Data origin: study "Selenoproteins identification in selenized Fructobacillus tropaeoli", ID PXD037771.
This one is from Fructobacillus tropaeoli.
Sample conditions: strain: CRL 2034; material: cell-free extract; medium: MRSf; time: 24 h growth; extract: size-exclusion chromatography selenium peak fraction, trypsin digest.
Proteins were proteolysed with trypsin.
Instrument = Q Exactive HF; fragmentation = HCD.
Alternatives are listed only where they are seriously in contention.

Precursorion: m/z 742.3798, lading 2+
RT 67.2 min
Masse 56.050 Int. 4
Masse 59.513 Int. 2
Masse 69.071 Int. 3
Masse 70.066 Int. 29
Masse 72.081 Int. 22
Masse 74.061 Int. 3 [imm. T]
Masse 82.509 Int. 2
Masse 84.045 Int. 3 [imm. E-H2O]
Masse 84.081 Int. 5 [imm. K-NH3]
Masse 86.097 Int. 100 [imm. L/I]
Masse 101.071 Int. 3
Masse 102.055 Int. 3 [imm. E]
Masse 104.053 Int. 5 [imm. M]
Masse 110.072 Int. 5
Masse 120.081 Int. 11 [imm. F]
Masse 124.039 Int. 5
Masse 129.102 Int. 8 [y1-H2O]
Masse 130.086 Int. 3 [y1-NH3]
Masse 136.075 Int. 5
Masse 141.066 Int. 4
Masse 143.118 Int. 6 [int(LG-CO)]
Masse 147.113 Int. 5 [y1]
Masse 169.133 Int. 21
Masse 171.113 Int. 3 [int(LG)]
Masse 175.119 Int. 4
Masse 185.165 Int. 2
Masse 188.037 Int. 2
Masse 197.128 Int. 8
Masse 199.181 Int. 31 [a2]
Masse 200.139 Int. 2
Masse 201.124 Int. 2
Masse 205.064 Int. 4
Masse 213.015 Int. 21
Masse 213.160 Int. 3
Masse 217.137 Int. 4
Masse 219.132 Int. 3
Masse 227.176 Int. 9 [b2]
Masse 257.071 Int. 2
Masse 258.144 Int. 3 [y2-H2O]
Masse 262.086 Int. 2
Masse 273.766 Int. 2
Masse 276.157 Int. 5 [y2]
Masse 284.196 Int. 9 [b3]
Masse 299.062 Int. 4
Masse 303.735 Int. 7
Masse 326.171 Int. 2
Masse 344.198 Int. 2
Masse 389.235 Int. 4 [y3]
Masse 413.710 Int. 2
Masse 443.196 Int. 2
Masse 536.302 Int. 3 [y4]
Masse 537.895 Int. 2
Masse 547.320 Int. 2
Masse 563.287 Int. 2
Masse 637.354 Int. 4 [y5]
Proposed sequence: ILGMGDM[Oxidation]LTFIEK
Confidence: tentative
Other contenders: ILGM[Oxidation]GDMLTFIEK (doubtful)
Protein match: Signal recognition particle protein (ffh, A0ABN9YNE9)